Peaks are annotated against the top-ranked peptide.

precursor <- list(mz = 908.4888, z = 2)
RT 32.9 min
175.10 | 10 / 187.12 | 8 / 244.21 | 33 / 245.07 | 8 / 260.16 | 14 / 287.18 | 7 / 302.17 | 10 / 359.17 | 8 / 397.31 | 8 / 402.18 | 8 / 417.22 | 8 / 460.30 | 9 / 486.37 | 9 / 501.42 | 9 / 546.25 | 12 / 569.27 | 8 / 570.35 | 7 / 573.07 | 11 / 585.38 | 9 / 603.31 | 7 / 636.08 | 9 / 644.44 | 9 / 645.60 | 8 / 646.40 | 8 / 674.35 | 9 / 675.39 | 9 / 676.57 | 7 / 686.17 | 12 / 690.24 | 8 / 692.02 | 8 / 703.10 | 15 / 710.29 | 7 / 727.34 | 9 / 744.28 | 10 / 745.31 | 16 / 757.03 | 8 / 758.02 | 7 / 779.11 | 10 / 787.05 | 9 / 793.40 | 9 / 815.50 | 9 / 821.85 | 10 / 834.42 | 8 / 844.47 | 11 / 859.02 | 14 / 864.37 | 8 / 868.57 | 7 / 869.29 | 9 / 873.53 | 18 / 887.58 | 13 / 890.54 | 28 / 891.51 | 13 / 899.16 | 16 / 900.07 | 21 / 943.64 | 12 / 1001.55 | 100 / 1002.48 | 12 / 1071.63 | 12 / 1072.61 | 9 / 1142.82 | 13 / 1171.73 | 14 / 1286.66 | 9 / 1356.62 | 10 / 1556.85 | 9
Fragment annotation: 260.16 (y2); 460.30 (y4); 644.44 (y6); 844.47 (y8); 943.64 (y9); 1071.63 (y10); 1142.82 (y11); 636.08 (y12²⁺); 815.50 (y15²⁺); 859.02 (y16²⁺); 187.12 (b2); 302.17 (b3); 546.25 (b5); 674.35 (b6); 745.31 (b7); 873.53 (b8); 1356.62 (b13); 1556.85 (b15); 779.11 (b15²⁺); 727.34 (b7-H2O); 1072.61 (y10 isotope)
Hits:
  VSDEDKAKVEAAIAELK	99%
Modifications: none | Formula: C78H134N20O29 | Theoretical neutral mass: 1814.9626 Da | Matched intensity: 30% | Bonds covered: 11 of 16 | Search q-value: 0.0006 | Measured neutral mass: 1814.963 Da | Residues the ladder does not order: E4-D5, E10-A11, A12-I13, A14-E15, L16-K17

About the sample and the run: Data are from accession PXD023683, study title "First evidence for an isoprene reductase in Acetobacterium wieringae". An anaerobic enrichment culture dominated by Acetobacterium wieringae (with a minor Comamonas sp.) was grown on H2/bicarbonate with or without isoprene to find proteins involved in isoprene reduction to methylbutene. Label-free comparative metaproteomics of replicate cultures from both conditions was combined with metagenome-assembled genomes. Cleavage enzyme: trypsin. These are HCD spectra acquired on Orbitrap Fusion Lumos. Low-resolution MS/MS; allow 0.5 m/z on fragment masses.